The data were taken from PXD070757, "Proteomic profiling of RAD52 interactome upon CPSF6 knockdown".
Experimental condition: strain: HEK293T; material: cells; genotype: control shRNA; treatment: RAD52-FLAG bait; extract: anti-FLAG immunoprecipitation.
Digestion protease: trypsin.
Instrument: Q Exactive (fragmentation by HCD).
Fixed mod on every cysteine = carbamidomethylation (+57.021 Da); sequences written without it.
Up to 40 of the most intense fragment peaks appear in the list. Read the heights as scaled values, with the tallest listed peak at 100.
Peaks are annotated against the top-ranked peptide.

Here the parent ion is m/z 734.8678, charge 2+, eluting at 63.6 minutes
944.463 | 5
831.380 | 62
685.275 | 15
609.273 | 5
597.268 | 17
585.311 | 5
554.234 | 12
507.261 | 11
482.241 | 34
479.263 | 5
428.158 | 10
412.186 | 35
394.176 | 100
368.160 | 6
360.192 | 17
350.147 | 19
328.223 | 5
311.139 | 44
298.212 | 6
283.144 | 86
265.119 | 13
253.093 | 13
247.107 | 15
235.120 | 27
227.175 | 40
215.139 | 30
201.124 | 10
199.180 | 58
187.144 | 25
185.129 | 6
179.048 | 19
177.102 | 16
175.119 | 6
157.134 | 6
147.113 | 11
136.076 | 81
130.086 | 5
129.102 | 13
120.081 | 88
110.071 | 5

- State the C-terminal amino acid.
  Residue: lysine (K).

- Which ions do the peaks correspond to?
  y1 +K at 147.113; y4 +FGM at 482.241; y5 +D at 597.268; y7 +PH at 831.380; y8 +I at 944.463; b2 +FY at 311.139; b3 +T at 412.186; y1-18 at 129.102; y1-17 at 130.086; b3-18 at 394.176; b4-18 at 507.261; a2 at 283.144; internal TL-28 at 187.144; internal LI-28 at 199.180; internal TL at 215.139; internal LI at 227.175; internal PH at 235.120; internal YT-18 at 247.107; internal HD at 253.093; internal YT at 265.119; internal TLI at 328.223; internal PHD at 350.147; internal PHDFG at 554.234; internal PHDFGM at 685.275; imm(H) at 110.071; imm(F) at 120.081; imm(Y) at 136.076

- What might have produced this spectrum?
  FYTLIPHDFGMK
Conf.: 0.99
Close rivals: none in contention

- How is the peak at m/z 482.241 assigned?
  The m/z 482.241 peak is y4, meaning the last 4 residues (FGMK), charge 1+.

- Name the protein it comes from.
  Poly [ADP-ribose] polymerase 1 (PARP1, P09874), residues 736 to 747.

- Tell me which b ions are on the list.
  b2 and b3.

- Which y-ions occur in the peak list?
  y1, y4, y5, y7 and y8.